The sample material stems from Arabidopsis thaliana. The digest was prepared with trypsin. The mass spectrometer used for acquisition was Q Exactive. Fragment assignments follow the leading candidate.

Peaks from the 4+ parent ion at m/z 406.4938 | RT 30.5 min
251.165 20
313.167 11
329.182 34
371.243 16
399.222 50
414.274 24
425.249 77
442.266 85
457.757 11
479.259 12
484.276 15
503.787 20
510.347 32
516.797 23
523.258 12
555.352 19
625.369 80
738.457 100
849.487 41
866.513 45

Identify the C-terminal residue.
Lysine (K)

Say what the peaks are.
329.182 b3
414.274 a4
425.249 y7-NH3++
442.266 b4
484.276 y8++
510.347 y4
555.352 b5
625.369 y5
738.457 y6
849.487 y7-NH3
866.513 y7

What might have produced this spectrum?
AKEIITTQIDILHK - 99%

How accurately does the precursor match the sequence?
The theoretical value, m/z 406.4924, yields a relative error of +3.6 ppm.

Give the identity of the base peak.
m/z 738.457 is identified as y6, representing the last 6 residues (IDILHK), charge 1+.

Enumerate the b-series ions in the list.
b3, b4 and b5.